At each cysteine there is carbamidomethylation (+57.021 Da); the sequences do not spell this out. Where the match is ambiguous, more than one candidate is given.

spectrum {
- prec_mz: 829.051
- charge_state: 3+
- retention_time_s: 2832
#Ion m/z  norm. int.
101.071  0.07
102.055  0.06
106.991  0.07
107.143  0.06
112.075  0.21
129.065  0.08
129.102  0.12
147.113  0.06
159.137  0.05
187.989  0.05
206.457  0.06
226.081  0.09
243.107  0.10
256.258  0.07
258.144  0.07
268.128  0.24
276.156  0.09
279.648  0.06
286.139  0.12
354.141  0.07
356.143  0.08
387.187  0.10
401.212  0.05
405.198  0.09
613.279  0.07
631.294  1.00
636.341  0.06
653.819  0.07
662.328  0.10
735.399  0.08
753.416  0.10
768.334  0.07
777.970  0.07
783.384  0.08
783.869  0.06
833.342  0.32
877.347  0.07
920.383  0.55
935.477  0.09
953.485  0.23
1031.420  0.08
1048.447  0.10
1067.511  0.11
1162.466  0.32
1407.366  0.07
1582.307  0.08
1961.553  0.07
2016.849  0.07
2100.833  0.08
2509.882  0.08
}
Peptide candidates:
#1 (+42.01)-EKPKEVAENQQNQSSDPEEEK, probability 0.99
Modified residues: acetylation on the N-terminus; Monoisotopic mass: 2484.1252 Da; Cleavages seen: 10 of 20; Taxon: Homo sapiens; Measured neutral mass: 2484.131 Da
Annotated peaks: 147.113 (y1); 276.156 (y2); 405.198 (y3); 631.294 (y5); 833.342 (y7); 920.383 (y8); 1048.447 (y9); 753.416 (b6); 953.485 (b8); 662.328 (b11 2+); 783.384 (b13 2+); 129.102 (y1-H2O); 258.144 (y2-H2O); 387.187 (y3-H2O); 613.279 (y5-H2O); 1031.420 (y9-NH3); 636.341 (b5-H2O); 735.399 (b6-H2O); 935.477 (b8-H2O); 653.819 (b11-NH3 2+); 243.107 (int NQ); 356.143 (int PEE); 101.071 (imm. Q); 102.055 (imm. E)

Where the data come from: Sampled organism(s): Homo sapiens. Recorded for this sample: material: colorectal tissue, microdissected cells (FFPE); clinical group: adenoma. Protein cleavage by trypsin. Fragment ions were generated by HCD.